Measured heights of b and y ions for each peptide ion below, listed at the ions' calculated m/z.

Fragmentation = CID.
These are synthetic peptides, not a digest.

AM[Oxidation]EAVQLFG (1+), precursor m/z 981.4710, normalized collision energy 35
348.122,2 <b3>;
419.159,2 <b4>;
464.250,3 <y4>;
518.228,3 <b5>;
646.286,8 <b6>;
759.371,46 <b7>;
763.398,2 <y7>;
906.439,100 <b8>

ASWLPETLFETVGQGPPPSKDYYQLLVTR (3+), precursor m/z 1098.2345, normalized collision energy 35
345.156,1 <b3>;
458.240,3 <b4>;
838.954,6 <y14²⁺>;
867.465,13 <y15²⁺>;
931.494,3 <y16²⁺>;
960.005,11 <y17²⁺>;
1009.539,3 <y18²⁺>;
1045.535,4 <b9>;
1055.588,2 <y8>;
1060.063,3 <y19²⁺>;
1124.584,5 <y20²⁺>;
1198.118,11 <y21²⁺>;
1254.660,5 <y22²⁺>;
1305.184,4 <y23²⁺>;
1369.705,2 <y24²⁺>;
1418.232,100 <y25²⁺>;
1509.268,1 <b27²⁺>;
1559.774,2 <b14>

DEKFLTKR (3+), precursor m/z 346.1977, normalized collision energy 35
175.119,13 <y1>;
202.634,9 <y3²⁺>;
245.077,13 <b2>;
259.176,13 <y4²⁺>;
303.214,35 <y2>;
332.711,26 <y5²⁺>;
396.758,100 <y6²⁺>;
404.262,44 <y3>;
461.279,22 <y7²⁺>;
517.346,4 <y4>;
520.240,9 <b4>;
664.414,9 <y5>

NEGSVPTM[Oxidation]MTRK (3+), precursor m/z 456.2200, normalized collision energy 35
244.093,10 <b2>;
440.723,17 <y7²⁺>;
490.257,7 <y8²⁺>;
533.773,5 <y9²⁺>;
562.284,100 <y10²⁺>;
626.805,5 <y11²⁺>

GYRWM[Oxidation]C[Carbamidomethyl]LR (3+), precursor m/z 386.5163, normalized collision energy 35
175.119,20 <y1>;
189.100,2 <b3²⁺>;
221.092,5 <b2>;
224.620,2 <y3²⁺>;
282.140,4 <b4²⁺>;
288.203,12 <y2>;
298.138,5 <y4²⁺>;
355.658,24 <b5²⁺>;
377.193,58 <b3>;
435.673,4 <b6²⁺>;
448.234,27 <y3>;
469.228,100 <y6²⁺>;
492.215,3 <b7²⁺>;
550.760,6 <y7²⁺>;
563.273,3 <b4>;
595.269,5 <y4>

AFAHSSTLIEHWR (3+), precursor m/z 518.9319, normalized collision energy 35
175.119,9 <y1>;
181.103,1 <y2²⁺>;
219.113,17 <b2>;
249.632,16 <y3²⁺>;
290.150,4 <b3>;
314.154,11 <y4²⁺>;
361.198,20 <y2>;
370.696,22 <y5²⁺>;
408.206,5 <b8²⁺>;
427.209,18 <b4>;
464.748,11 <b9²⁺>;
477.761,8 <y7²⁺>;
498.257,33 <y3>;
514.241,3 <b5>;
564.793,47 <y9²⁺>;
597.799,17 <b11²⁺>;
601.273,3 <b6>;
627.300,61 <y4>;
633.323,54 <y10²⁺>;
668.841,100 <y11²⁺>;
690.838,4 <b12²⁺>;
702.321,5 <b7>;
740.384,22 <y5>;
742.376,7 <y12²⁺>;
815.405,26 <b8>;
853.468,5 <y6>;
928.489,4 <b9>;
1057.531,7 <b10>;
1128.580,4 <y9>

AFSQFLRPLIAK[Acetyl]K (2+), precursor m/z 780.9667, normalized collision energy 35
306.145,2 <b3>;
317.218,27 <y2>;
388.255,39 <y3>;
434.203,2 <b4>;
490.834,1 <y8²⁺>;
501.340,12 <y4>;
530.801,3 <b9²⁺>;
564.369,6 <y9²⁺>;
581.272,8 <b5>;
587.343,4 <b10²⁺>;
614.424,3 <y5>;
622.861,3 <b11²⁺>;
628.398,15 <y10²⁺>;
671.914,50 <y11²⁺>;
694.356,8 <b6>;
707.914,21 <b12²⁺>;
711.476,67 <y6>;
745.448,10 <y12²⁺>;
850.457,89 <b7>;
867.577,39 <y7>;
947.510,2 <b8>;
980.661,33 <y8>;
1060.594,30 <b9>;
1127.730,24 <y9>;
1173.678,100 <b10>;
1244.715,71 <b11>;
1255.788,5 <y10>;
1342.821,9 <y11>;
1414.821,61 <b12>

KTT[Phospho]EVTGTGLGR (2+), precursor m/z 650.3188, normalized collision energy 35
230.150,11 <b2>;
232.140,5 <y2>;
331.185,3 <y7²⁺>;
345.224,3 <y3>;
402.246,17 <y4>;
411.164,10 <b3>;
449.700,1 <b8²⁺>;
478.210,5 <b9²⁺>;
503.294,12 <y5>;
534.752,3 <b10²⁺>;
540.207,14 <b4>;
560.315,43 <y6>;
563.263,3 <b11²⁺>;
586.271,3 <y11²⁺>;
639.275,20 <b5>;
661.363,85 <y7>;
740.323,9 <b6>;
760.431,59 <y8>;
797.344,3 <b7>;
889.474,100 <y9>;
898.392,5 <b8>;
955.413,4 <b9>;
1068.497,5 <b10>;
1070.488,8 <y10>;
1125.519,3 <b11>;
1171.535,10 <y11>

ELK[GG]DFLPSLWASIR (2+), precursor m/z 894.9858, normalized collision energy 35
375.235,4 <y3>;
446.272,8 <y4>;
485.272,7 <b3>;
600.299,3 <b4>;
632.352,15 <y5>;
745.436,3 <y6>;
747.367,3 <b5>;
773.922,9 <y12²⁺>;
830.464,3 <y13²⁺>;
832.468,4 <y7>;
860.451,19 <b6>;
929.520,100 <y8>;
1042.604,17 <y9>;
1044.536,2 <b8>;
1157.620,3 <b9>;
1189.673,10 <y10>;
1304.700,14 <y11>;
1343.699,2 <b10>;
1414.737,1 <b11>;
1614.853,1 <b13>

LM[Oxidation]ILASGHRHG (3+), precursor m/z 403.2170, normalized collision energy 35
261.127,10 <b2>;
325.660,3 <y6²⁺>;
361.178,8 <y7²⁺>;
369.199,3 <y3>;
374.211,3 <b3>;
417.720,11 <y8²⁺>;
474.262,100 <y9²⁺>;
498.276,1 <b9²⁺>;
506.258,2 <y4>;
547.780,19 <y10²⁺>;
563.280,1 <y5>;
650.312,2 <y6>;
721.349,2 <y7>

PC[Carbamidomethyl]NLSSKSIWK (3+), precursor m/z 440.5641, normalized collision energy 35
147.113,13 <y1>;
258.091,13 <b2>;
267.158,4 <y4²⁺>;
331.205,6 <y5²⁺>;
333.192,16 <y2>;
372.134,13 <b3>;
374.721,16 <y6²⁺>;
394.192,9 <b7²⁺>;
418.237,20 <y7²⁺>;
446.276,6 <y3>;
474.779,4 <y8²⁺>;
485.218,31 <b4>;
494.250,6 <b9²⁺>;
531.801,37 <y9²⁺>;
533.308,53 <y4>;
572.250,13 <b5>;
587.290,23 <b10²⁺>;
611.816,100 <y10²⁺>;
659.282,9 <b6>;
661.403,10 <y5>;
748.435,13 <y6>;
787.377,6 <b7>;
835.467,4 <y7>;
948.551,3 <y8>;
987.493,4 <b9>

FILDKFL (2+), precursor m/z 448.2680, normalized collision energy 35
261.160,41 <b2>;
261.650,4 <y4²⁺>;
279.170,1 <y2>;
318.192,1 <y5²⁺>;
374.244,5 <b3>;
374.734,1 <y6²⁺>;
382.721,4 <b6²⁺>;
407.265,1 <y3>;
522.292,11 <y4>;
617.366,3 <b5>;
635.376,100 <y5>;
748.460,2 <y6>;
764.434,5 <b6>